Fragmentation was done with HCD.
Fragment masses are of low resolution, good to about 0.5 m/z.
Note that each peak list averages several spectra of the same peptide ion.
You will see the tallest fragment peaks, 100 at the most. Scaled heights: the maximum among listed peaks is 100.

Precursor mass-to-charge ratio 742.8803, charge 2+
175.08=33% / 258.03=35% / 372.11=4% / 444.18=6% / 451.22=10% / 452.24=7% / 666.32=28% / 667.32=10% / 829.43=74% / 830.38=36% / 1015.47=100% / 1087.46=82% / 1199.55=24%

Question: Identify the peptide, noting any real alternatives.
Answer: ADVIAWYNTYIR (99%)

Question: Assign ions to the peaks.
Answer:
175.08  y1
258.03  a3
451.22  y3
666.32  y5
667.32  y5 isotope
829.43  y6
830.38  y6 isotope
1015.47  y7
1199.55  y9

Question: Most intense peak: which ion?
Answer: Identity of m/z 1015.47: y7 - the last 7 residues (WYNTYIR), charge 1+.

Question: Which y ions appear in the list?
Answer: y1, y3, y5, y6, y7 and y9.

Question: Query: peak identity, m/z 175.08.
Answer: Ion y1 is the peak at m/z 175.08: the last residue (R), charge 1+.